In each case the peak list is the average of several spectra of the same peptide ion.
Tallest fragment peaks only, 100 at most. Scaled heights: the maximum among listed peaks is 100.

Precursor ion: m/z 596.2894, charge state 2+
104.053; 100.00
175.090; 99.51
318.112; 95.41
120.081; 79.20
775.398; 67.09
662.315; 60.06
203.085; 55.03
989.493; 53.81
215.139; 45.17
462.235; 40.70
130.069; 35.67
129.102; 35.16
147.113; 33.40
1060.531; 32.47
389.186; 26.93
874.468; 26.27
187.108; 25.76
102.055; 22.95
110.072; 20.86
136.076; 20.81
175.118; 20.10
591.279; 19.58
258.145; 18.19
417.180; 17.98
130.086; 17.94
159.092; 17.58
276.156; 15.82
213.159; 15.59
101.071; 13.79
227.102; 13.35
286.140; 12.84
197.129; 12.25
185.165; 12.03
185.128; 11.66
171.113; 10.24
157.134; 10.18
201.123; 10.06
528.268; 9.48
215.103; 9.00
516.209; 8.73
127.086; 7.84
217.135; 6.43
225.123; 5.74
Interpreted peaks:
- 147.113: y1 +K
- 276.156: y2 +E
- 462.235: y3 +W
- 591.279: y4 +E
- 662.315: y5 +A
- 775.398: y6 +I
- 874.468: y7 +V
- 989.493: y8 +D
- 1060.531: y9 +A
- 203.085: b2 +MA
- 318.112: b3 +D
- 417.180: b4 +V
- 129.102: y1-H2O
- 130.086: y1-NH3
- 258.145: y2-H2O
- 175.090: a2
- 389.186: a4
- 157.134: internal-IA-CO
- 185.128: internal-IA
- 185.165: internal-VI-CO
- 187.108: internal-DV-CO
- 213.159: internal-VI
- 215.103: internal-DV
- 286.140: internal-ADV
- 516.209: internal-AEWE
- 102.055: imm. E
- 104.053: imm. M
- 159.092: imm. W
Candidate peptides:
1. MADVIAEWEK [very high]
Modifications: none
Order taken from the database: none

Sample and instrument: This one is from Escherichia coli. The spectra were recorded with HCD fragmentation.